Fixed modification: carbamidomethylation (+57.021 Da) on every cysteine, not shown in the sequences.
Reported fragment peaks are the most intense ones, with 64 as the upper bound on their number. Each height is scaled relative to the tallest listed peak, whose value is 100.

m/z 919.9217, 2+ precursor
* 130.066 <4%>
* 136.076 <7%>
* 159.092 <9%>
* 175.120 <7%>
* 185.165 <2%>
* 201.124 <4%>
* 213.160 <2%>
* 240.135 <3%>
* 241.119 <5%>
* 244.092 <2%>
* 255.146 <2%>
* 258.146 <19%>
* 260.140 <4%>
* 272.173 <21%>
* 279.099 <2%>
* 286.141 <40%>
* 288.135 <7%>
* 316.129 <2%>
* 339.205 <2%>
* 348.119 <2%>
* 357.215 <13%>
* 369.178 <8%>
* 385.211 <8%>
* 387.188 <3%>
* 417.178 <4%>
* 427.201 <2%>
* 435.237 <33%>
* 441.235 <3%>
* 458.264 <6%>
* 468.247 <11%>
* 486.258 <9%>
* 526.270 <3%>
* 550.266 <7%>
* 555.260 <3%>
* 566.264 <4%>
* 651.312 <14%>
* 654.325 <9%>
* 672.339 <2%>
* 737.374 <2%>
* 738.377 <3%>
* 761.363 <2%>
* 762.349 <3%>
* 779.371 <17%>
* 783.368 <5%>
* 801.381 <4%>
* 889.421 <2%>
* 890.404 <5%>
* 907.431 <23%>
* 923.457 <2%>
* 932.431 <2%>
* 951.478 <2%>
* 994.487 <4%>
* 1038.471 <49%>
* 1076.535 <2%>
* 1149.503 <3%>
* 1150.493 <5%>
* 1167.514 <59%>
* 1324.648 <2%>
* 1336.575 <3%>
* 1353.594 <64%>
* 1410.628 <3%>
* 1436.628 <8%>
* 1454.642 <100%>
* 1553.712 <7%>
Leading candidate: N(deam)GLVTWEMQQTDYPR
Match probability: 0.99
Also possible: none found
Mods: deamidation on N1
Molecular formula: C80H119N21O27S
Monoisotopic mass: 1837.8305 Da
Precursor error: -0.9 ppm
Order not fixed by the main ion series: N1-L3
Annotated peaks: 175.12: y1 +R, 272.17: y2 +P, 435.24: y3 +Y, 550.27: y4 +D, 651.31: y5 +T, 779.37: y6 +Q, 907.43: y7 +Q, 1038.47: y8 +M, 1167.51: y9 +E, 1353.59: y10 +W, 1454.64: y11 +T, 1553.71: y12 +V, 286.14: b3 +N(deam)GL, 385.21: b4 +V, 486.26: b5 +T, 672.34: b6 +W, 801.38: b7 +E, 932.43: b8 +M, 255.15: y2-NH3, 761.36: y6-H2O, 762.35: y6-NH3, 889.42: y7-H2O, 890.40: y7-NH3, 1149.50: y9-H2O, 1150.49: y9-NH3, 1336.58: y10-NH3, 1436.63: y11-H2O, 468.25: b5-H2O, 654.33: b6-H2O, 783.37: b7-H2O, 258.15: a3, 357.22: a4, 458.26: a5, 185.17: internal LV-CO, 201.12: internal VT, 213.16: internal LV, 260.14: internal TW-CO, 279.10: internal DY, 288.14: internal TW, 316.13: internal WE, 417.18: internal TWE, 136.08: Y immonium, 159.09: W immonium

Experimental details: Sample from Enterobacter cloacae. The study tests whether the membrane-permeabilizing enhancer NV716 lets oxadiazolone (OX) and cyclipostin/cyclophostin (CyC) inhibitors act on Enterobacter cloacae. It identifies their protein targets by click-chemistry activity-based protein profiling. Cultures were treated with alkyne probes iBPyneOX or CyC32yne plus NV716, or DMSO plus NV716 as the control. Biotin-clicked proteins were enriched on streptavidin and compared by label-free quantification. Recorded for this sample: strain: ATCC 23355; material: cell lysate; extract: streptavidin enrichment of click-labelled proteins. Digested with trypsin. Instrument used: Q Exactive Plus. The software merged each recognised isotope cluster into one peak at charge 1.